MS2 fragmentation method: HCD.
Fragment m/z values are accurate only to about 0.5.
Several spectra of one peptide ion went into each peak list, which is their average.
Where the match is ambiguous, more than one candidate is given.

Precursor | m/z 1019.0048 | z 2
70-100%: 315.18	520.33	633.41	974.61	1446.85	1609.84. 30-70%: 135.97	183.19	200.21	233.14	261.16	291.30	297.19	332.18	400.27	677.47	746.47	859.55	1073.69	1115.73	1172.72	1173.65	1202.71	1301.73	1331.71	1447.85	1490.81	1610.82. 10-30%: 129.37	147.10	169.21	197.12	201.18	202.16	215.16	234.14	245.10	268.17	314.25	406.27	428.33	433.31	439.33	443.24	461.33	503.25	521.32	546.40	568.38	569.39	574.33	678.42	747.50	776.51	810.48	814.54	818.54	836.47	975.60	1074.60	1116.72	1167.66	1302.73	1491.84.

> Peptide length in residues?
A total of 18 residues.

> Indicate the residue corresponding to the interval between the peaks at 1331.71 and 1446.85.
For a gap of 115.14, the match is aspartate (D), with residue mass 115.03.

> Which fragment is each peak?
  147.10 y1 +K
  291.30 y3 +GS
  406.27 y4 +D
  520.33 y5 +N
  633.41 y6 +L
  746.47 y7 +L
  859.55 y8 +L
  974.61 y9 +D
  1073.69 y10 +V
  1202.71 y11 +E
  1331.71 y12 +E
  1446.85 y13 +D
  1609.84 y14 +Y
  201.18 b2 +LS
  315.18 b3 +N
  428.33 b4 +L
  503.25 y5-NH3
  183.19 b2-H2O
  297.19 b3-H2O
  574.33 b5-NH3
  818.54 b7-NH3
  135.97 imm Y
  521.32 y5 isotope
  747.50 y7 isotope
  975.60 y9 isotope
  1074.60 y10 isotope
  1447.85 y13 isotope
  1610.82 y14 isotope

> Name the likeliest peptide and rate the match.
LSNLYDEEVDLLLNDGSK - 99%

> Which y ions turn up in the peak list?
y1, y3, y4, y5, y6, y7, y8, y9, y10, y11, y12, y13 and y14.

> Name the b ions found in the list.
b2, b3 and b4.

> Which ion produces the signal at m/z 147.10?
The peak at m/z 147.10 is the ion y1, which here means the last residue (K), charge 1+.